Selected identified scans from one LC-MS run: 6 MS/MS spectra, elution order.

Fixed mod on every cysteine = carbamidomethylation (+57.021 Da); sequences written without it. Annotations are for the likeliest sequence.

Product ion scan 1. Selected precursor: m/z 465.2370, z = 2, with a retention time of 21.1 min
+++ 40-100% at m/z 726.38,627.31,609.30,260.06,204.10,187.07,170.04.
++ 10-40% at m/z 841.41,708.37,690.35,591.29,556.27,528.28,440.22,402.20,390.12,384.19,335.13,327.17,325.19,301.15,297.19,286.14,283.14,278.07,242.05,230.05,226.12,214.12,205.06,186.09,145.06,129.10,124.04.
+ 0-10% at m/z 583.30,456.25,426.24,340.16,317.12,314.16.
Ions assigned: y2 +NA 204.10; y6 528.28; b3 +DGK 301.15; b4 +T 402.20; b6 +PG 556.27; b7 +A 627.31; b7^2+ 314.16; b8 +V 726.38; y2-H2O 186.09; y2-NH3 187.07; y3-NH3 286.14; b3-H2O 283.14; b4-H2O 384.19; b7-H2O 609.30; b8-H2O 708.37; a2 145.06; internal-VN 214.12; internal-PGA 226.12; internal-PGAV 325.19; internal-TPGA 327.17
Suggested sequence: DGKTPGAVNA (99%)
Bond coverage: 5 of 9
Measured neutral mass: 928.459 Da
Order taken from the database: D1-K3, P5-G6, N9-A10

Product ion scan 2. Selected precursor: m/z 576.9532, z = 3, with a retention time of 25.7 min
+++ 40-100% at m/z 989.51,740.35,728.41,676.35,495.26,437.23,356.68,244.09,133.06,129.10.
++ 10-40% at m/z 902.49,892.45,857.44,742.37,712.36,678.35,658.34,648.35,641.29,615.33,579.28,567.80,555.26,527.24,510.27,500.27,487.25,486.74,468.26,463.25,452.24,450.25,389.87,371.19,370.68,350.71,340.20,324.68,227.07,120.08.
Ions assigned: y1 +N 133.06; y8 892.45; y9 +P 989.51; y9^2+ 495.26; b5 527.24; b7 +GG 641.29; b8 +V 740.35; b8^2+ 370.68; y2-H2O 244.09; y9-NH3^2+ 486.74; b8-CH4SO 676.35; a8 712.36; internal-PGGK 340.20; internal-PGGKQ 468.26; internal-PGGKQF 615.33; imm(F) 120.08
Suggested sequence: GKGM(+15.99)HGGVPGGKQFIEN (85%); or anything else (15%)
Bond coverage: 5 of 16
Measured neutral mass: 1727.838 Da
Order taken from the database: G1-H5, G10-E16

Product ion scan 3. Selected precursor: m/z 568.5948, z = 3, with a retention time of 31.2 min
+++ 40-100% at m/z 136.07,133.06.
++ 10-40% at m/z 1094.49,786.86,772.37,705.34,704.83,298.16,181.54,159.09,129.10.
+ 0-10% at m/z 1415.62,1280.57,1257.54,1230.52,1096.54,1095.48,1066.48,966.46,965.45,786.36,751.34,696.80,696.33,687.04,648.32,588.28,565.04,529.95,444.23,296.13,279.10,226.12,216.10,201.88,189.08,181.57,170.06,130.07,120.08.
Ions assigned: y1 +N 133.06; y2 +Y 296.13; b3 +KWE 444.23; b5 +SG 588.28; b6 +Y 751.34; b12^2+ 704.83; b13^2+ +Y 786.36; y2-NH3 279.10; b2-NH3 298.16; b12-NH3^2+ 696.33; internal-NT 216.10; imm(Y) 136.07; imm(W) 159.09; b12^2+ iso1 705.34; b13^2+ iso1 786.86
Suggested sequence: KWESGYNTRATNYN (90%)
Bond coverage: 5 of 13
Measured neutral mass: 1702.763 Da
Order taken from the database: K1-E3, S4-G5, N7-N12

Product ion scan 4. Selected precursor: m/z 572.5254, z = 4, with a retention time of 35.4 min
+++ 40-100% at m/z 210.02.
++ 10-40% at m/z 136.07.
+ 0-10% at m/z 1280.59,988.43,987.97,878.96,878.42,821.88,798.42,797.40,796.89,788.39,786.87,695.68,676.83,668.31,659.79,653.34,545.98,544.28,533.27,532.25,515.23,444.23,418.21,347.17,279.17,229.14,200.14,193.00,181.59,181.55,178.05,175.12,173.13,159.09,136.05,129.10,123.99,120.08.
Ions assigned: y1 +R 175.12; y3 +GD 347.17; y4 +A 418.21; y5 +N 532.25; y12^2+ 676.83; y14^2+ +GY 786.87; b14^2+ 796.89; b15^2+ +Y 878.42; y12-NH3^2+ 668.31; b14-NH3^2+ 788.39; imm(Y) 136.07; imm(W) 159.09
Suggested sequence: LAKWESGYNTRATNYNAGDR (90%)
Bond coverage: 7 of 19
Measured neutral mass: 2286.072 Da
Order taken from the database: L1-S6, G7-Y8, N9-N14, G18-D19

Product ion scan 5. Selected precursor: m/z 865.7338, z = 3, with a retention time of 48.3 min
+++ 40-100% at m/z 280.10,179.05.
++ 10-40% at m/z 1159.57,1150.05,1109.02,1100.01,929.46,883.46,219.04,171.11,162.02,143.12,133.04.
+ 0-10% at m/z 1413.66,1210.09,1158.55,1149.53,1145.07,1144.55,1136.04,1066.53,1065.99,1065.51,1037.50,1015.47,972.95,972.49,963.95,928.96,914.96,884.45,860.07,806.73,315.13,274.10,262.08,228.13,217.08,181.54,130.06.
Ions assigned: y1 +C 179.05; y2 +T 280.10; b2 +AV 171.11; b3 +G 228.13; b8 883.46; b16^2+ 928.96; b19^2+ +SEG 1065.51; b20^2+ +S 1109.02; b21^2+ +V 1158.55; y2-H2O 262.08; b17-NH3^2+ 963.95; b20-H2O^2+ 1100.01; b21-H2O^2+ 1149.53; b21-NH3^2+ 1150.05; a2 143.12; precursor-NH3^3+ 860.07; internal-SE 217.08; internal-SEG 274.10; imm(C(cam)) 133.04; b16^2+ iso1 929.46
Suggested sequence: AVGEQELRKCNQWSGLSEGSVTC (90%)
Bond coverage: 8 of 22
Measured neutral mass: 2594.180 Da
Order taken from the database: A1-V2, E4-R8, K9-L16, S17-G19

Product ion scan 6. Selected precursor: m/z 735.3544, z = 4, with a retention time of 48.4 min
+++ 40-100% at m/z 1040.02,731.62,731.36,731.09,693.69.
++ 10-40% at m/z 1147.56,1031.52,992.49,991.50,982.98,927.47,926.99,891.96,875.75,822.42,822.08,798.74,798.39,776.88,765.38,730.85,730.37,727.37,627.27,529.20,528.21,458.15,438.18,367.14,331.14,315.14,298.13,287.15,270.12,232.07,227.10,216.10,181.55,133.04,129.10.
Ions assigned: y11^2+ 776.88; y14^2+ +ATK 926.99; y15^2+ +E 991.50; y16^2+ +P 1040.02; y16^3+ 693.69; y18^2+ +SQ 1147.56; y18^3+ 765.38; y19^3+ +V 798.39; y20^3+ +A 822.08; b2 +QW 315.14; y15-NH3^2+ 982.98; y16-NH3^2+ 1031.52; b3-NH3 458.15; b4-H2O 528.21; b4-NH3 529.20; b5-H2O 627.27; a2 287.15; precursor-H2O^4+ 730.85; precursor-NH3^4+ 731.09; internal-SQ 216.10; internal-PE 227.10; internal-CA 232.07; internal-CAV 331.14; imm(C(cam)) 133.04; y20^3+ iso1 822.42
Suggested sequence: QWCAVSQPEATKCFQWQRNMRKV (90%)
Bond coverage: 8 of 22
Measured neutral mass: 2937.388 Da
Order taken from the database: Q1-W2, S6-Q7, A10-K12, C13-V23

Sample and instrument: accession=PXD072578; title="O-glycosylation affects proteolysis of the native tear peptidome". Sample from Homo sapiens. Recorded for this sample: material: tear fluid; extract: endogenous peptides (10 kDa filtrate). The analysis was done without digesting the sample with a protease. Spectra were recorded on Orbitrap Eclipse using HCD fragmentation.